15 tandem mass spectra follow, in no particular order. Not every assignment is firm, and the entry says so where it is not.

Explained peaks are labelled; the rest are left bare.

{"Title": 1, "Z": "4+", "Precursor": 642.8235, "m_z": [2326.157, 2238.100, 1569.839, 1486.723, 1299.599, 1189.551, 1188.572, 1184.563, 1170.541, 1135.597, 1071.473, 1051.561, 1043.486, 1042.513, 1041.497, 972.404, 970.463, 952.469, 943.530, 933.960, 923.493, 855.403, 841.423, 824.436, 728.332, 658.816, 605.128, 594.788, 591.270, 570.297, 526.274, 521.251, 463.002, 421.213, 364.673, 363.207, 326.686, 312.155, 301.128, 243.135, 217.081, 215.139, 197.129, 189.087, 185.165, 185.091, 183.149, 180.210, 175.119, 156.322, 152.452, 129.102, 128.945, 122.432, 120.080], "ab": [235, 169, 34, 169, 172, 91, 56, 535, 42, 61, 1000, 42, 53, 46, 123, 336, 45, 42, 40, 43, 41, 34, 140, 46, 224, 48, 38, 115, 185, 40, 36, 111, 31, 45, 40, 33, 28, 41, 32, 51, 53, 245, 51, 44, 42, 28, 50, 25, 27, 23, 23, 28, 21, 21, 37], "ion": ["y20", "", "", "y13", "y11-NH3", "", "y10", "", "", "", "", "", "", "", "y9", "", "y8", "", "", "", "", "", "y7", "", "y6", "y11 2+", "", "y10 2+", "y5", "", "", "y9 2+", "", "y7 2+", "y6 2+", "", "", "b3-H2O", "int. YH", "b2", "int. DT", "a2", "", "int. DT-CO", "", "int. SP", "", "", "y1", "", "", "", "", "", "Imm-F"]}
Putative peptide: ELSPIYHEIAVQFAELHDTAER (strong, 90%)
Molecular formula: C115H174N30O37
Protein match: Acetyl-CoA carboxylase isoform X1 (LOC113498903, A0A7E5W2N9)
Taxon: Trichoplusia ni

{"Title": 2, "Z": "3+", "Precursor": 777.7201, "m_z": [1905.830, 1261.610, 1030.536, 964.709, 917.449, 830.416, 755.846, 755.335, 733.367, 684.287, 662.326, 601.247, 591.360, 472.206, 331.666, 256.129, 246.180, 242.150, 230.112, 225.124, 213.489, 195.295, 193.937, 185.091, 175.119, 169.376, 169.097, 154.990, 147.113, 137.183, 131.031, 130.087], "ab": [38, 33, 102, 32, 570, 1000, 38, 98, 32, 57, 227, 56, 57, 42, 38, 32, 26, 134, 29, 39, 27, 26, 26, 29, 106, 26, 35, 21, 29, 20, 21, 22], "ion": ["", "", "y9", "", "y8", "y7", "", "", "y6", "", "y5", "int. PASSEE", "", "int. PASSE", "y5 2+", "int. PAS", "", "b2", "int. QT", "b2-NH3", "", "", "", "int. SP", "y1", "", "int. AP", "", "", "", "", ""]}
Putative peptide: LQTSVAPASSEETLSPAPQFDR (strong, 90%)
Molecular formula: C100H159N27O37

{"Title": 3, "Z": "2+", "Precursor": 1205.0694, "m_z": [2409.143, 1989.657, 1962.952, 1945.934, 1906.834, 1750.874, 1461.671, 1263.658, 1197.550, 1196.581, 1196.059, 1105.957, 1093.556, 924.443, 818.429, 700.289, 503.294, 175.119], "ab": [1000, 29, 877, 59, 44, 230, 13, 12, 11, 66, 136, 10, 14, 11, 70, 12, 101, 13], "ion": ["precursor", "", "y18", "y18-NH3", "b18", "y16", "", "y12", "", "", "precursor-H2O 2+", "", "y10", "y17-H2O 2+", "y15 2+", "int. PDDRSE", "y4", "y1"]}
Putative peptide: FPSDPDDRSEAVAVFSADTLNR (strong, 90%)
Molecular formula: C103H157N29O38
Protein match: Staphylococcal nuclease domain-containing protein 1 (LOC113498757, A0A7E5W287)
Taxon: Trichoplusia ni

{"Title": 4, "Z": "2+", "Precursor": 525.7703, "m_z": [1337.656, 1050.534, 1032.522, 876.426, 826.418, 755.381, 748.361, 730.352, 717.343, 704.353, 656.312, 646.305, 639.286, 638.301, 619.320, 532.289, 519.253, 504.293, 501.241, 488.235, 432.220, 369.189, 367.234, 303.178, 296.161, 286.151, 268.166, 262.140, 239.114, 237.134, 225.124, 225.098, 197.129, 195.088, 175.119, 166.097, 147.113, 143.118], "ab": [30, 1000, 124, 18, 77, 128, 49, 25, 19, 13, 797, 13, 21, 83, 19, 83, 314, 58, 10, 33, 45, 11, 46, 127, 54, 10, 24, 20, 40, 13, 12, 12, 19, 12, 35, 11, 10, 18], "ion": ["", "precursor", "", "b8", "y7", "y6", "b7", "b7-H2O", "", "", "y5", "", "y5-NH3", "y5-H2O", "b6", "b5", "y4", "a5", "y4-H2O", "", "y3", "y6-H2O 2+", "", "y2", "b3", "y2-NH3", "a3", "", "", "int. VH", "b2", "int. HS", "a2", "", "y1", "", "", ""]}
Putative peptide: [Gln->pyro-Glu]-QLAVHSEQR (very strong, 99%)
Molecular formula: C44H71N15O15
Protein match: Ribosome-binding protein 1-like isoform X1 (LOC113504836, A0A7E5WSG9)
Taxon: Trichoplusia ni

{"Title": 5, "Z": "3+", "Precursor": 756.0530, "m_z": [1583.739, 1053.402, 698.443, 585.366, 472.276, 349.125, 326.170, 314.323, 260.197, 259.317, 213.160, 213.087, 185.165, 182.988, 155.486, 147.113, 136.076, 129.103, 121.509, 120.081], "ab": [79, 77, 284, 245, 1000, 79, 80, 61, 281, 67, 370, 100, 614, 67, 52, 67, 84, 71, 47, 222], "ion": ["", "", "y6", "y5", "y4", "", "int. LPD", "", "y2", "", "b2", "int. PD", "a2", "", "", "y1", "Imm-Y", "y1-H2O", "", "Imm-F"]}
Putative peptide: IVYDNKC[Carbamidomethyl]EQDGFVLLPDLK (strong, 90%)
Molecular formula: C102H160N24O32S
Protein match: m7GpppX diphosphatase (LOC113505511, A0A7E5WTA2)
Taxon: Trichoplusia ni

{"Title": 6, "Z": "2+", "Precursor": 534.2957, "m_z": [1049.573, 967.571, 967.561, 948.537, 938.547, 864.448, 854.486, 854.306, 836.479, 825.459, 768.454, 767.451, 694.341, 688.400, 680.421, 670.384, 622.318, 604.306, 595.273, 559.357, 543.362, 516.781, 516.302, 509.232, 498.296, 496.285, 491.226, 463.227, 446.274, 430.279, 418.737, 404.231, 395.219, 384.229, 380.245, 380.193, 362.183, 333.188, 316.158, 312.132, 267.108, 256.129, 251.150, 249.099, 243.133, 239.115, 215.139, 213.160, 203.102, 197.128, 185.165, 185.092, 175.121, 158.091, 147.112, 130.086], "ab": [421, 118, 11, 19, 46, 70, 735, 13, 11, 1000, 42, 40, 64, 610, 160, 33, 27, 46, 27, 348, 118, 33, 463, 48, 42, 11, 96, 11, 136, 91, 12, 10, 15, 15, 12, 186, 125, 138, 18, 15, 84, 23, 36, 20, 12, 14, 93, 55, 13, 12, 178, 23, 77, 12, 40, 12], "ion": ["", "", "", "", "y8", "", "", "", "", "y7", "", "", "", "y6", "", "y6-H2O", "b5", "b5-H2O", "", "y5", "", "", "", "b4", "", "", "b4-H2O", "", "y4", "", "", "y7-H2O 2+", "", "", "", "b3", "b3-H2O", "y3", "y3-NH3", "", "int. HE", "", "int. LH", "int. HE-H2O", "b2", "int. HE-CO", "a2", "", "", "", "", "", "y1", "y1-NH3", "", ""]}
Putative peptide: ELHELISAR (very strong, 99%)
Molecular formula: C46H78N14O15

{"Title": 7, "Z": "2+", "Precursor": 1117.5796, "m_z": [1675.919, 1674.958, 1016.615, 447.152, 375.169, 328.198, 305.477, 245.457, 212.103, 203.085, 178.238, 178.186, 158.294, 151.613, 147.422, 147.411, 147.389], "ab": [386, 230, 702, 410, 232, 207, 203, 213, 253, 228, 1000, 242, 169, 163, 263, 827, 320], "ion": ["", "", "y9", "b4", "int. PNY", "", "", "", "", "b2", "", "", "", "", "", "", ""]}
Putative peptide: AMEDIPNYLGNPINAFTLIK (weak, 60%)

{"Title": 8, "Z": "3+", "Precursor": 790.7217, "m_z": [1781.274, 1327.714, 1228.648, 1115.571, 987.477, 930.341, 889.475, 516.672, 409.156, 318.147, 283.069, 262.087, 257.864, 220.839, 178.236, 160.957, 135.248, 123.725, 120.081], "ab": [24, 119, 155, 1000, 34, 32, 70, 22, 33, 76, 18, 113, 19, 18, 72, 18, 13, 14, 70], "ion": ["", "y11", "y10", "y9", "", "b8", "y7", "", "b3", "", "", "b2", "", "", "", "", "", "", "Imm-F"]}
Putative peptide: TC[Carbamidomethyl]FFEGGMLVLPETQDELRK (strong, 90%)
Molecular formula: C104H164N26O33S2
Protein match: Uncharacterized protein LOC113496072 (LOC113496072, A0A7E5VRQ4)
Taxon: Trichoplusia ni

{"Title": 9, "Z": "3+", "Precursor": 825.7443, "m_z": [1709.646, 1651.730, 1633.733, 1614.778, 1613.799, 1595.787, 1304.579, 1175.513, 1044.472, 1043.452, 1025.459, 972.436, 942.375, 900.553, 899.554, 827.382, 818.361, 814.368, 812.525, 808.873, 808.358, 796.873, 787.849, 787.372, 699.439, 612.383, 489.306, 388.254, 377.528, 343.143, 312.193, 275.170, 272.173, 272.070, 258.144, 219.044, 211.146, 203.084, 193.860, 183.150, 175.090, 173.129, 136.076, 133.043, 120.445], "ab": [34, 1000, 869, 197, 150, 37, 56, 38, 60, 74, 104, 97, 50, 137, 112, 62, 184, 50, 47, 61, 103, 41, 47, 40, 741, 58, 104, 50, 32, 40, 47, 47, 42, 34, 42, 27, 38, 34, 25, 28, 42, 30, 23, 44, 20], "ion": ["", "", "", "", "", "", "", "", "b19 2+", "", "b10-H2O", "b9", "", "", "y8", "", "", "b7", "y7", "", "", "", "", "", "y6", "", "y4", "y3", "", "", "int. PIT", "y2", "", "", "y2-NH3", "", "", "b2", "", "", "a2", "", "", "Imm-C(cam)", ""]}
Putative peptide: MAFQHQAGTAMEC[Carbamidomethyl]LSIPITLQK (strong, 90%)
Molecular formula: C107H175N29O32S3
Protein match: SFRICE_004963 (LOC118272989, A0A2H1V0G1)
Taxon: Spodoptera frugiperda

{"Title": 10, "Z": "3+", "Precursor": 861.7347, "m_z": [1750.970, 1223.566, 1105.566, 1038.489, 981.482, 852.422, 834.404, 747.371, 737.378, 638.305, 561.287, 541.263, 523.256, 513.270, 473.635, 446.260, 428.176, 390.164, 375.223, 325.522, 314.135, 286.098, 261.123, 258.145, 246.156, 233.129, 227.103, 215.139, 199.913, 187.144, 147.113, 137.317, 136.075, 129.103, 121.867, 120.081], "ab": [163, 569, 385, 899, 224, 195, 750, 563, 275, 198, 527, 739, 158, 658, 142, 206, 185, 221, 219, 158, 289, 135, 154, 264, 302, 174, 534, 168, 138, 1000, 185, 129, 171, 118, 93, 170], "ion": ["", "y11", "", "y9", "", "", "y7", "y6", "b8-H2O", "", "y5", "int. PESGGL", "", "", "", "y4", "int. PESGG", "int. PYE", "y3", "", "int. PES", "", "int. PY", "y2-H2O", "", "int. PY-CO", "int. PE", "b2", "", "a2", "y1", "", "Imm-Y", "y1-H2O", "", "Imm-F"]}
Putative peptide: TLPESGGLPYESEGQGFSWDAVEK (strong, 90%)
Molecular formula: C115H167N27O41
Protein match: Protein misato (LOC113502532, A0A7E5WIH3)
Taxon: Trichoplusia ni

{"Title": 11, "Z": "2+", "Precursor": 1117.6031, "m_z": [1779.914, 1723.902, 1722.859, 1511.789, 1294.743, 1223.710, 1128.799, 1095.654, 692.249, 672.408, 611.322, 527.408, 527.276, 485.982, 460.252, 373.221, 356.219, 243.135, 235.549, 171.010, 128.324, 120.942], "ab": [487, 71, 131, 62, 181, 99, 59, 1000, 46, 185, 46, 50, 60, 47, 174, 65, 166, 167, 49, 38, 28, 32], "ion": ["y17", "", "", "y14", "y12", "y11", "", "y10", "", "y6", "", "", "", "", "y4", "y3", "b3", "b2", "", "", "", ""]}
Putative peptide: ELIVGPNGC[Carbamidomethyl]AQPQVVIVSPTR (very strong, 99%)
Molecular formula: C97H164N28O30S
Protein match: RNA helicase (LOC113495046, A0A7E5VM76)
Taxon: Trichoplusia ni

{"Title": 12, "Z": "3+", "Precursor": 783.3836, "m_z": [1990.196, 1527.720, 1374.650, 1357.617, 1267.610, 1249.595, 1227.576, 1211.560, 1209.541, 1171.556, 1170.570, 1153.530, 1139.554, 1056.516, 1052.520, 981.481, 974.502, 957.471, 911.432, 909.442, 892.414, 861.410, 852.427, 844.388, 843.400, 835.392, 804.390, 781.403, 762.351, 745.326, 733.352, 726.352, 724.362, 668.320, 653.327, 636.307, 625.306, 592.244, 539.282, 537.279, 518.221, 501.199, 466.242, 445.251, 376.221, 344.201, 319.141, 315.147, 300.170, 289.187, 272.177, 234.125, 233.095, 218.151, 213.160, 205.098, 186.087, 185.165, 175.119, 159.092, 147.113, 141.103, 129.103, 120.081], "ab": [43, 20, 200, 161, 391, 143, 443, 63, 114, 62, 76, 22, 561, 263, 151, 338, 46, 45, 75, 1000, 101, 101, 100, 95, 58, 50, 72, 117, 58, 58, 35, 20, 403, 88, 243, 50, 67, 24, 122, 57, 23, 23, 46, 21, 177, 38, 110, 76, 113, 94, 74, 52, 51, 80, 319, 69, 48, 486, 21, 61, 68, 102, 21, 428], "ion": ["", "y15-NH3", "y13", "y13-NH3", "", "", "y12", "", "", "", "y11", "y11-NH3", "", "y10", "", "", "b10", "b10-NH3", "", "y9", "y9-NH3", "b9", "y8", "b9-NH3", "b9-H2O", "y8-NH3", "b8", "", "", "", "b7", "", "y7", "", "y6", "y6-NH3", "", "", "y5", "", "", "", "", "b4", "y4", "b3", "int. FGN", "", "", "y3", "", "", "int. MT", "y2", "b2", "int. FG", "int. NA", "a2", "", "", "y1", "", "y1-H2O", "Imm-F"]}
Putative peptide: VIMTSSNAGIFGNFGQANYSAAK (very strong, 99%)
Molecular formula: C103H158N28O33S

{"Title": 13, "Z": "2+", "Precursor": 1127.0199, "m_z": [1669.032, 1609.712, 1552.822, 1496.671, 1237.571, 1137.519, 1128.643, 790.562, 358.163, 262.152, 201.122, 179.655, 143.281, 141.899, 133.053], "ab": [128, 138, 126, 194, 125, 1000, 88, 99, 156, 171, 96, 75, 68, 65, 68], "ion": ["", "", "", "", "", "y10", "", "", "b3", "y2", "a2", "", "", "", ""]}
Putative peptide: DLEWTLSGDVPESQTFADSR (weak, 60%)

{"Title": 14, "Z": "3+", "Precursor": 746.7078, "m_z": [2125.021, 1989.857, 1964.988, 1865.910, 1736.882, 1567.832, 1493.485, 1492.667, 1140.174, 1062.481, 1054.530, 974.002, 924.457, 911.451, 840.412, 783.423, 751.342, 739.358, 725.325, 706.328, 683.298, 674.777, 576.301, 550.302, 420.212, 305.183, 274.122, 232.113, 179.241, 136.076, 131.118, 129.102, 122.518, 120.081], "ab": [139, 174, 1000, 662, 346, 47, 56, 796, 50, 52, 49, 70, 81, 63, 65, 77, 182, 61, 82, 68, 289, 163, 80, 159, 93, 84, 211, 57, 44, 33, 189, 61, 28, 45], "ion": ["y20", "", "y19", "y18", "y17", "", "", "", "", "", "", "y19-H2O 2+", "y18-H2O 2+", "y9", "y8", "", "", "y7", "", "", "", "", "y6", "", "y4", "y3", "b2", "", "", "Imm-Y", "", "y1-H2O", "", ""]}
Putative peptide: LC[Carbamidomethyl]VEGDGLRDVIATYGVDGTK (very strong, 99%)
Molecular formula: C95H156N26O34S

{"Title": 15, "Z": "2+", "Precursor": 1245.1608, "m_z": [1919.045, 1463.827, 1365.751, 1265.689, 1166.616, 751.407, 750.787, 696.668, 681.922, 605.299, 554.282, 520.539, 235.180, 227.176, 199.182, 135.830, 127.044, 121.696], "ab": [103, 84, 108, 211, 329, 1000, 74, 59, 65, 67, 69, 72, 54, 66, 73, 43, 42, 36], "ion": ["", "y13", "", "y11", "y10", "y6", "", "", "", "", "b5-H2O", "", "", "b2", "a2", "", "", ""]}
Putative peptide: LIEESPIDEVVVTNTVPHELQK (weak, 60%)

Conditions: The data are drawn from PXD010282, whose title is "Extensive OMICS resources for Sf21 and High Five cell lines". The study covers Spodoptera frugiperda and Trichoplusia ni. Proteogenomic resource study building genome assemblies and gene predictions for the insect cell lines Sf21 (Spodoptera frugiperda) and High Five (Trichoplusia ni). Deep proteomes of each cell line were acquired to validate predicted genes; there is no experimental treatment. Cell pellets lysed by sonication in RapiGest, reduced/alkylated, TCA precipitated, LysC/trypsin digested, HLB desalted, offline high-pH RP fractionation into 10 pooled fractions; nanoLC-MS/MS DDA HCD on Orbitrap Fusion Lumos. The protein sample was treated with trypsin for digestion. Peaks come from MaxQuant's processed lists, in which most multiply charged fragments are given as 1+.